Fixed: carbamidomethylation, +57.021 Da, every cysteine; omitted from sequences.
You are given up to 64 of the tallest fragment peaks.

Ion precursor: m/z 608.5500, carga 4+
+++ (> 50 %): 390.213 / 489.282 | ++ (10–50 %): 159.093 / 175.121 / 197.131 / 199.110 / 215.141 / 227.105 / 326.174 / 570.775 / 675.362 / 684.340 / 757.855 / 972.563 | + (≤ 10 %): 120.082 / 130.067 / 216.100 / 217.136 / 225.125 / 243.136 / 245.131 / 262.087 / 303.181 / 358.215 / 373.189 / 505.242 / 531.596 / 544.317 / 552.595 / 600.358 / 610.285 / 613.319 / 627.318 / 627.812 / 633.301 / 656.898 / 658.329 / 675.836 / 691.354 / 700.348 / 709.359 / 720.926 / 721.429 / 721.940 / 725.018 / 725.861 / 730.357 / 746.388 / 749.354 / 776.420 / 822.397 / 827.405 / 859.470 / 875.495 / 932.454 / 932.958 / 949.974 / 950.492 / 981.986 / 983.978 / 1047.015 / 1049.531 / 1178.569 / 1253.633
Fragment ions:
- y1, 175.121
- y2, 303.181
- y3, 390.213
- y4, 489.282
- y5, 675.362
- y6, 822.397
- y8, 1049.531
- y9, 1178.569
- y15²⁺, 932.454
- y16²⁺, 981.986
- y18³⁺, 730.357
- b2, 243.136
- b11, 1253.633
- b11²⁺, 627.318
- y3-NH3, 373.189
- y5-NH3, 658.329
- b2-H2O, 225.125
- a2, 215.141
- internal PE-CO, 199.110
- internal TN, 216.100
- internal PE, 227.105
- internal NM(ox), 262.087
- internal PEV, 326.174
- imm F, 120.082
- imm W, 159.093
Top hit: ELPEVTNSVFHEINM(ox)WVSQR (secure)
Modified residues: oxidation on M15; Mass error: +2.9 ppm; Matched intensity: 64%; Protein match: Monoglyceride lipase (MGLL, Q99685); Residues: 274-293; Residues whose order the peaks leave open: E1-L2, P3-E4, T6-H11, I13-N14

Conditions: The sample originates from Homo sapiens. The protease here was trypsin. Note that fragmentation was by HCD.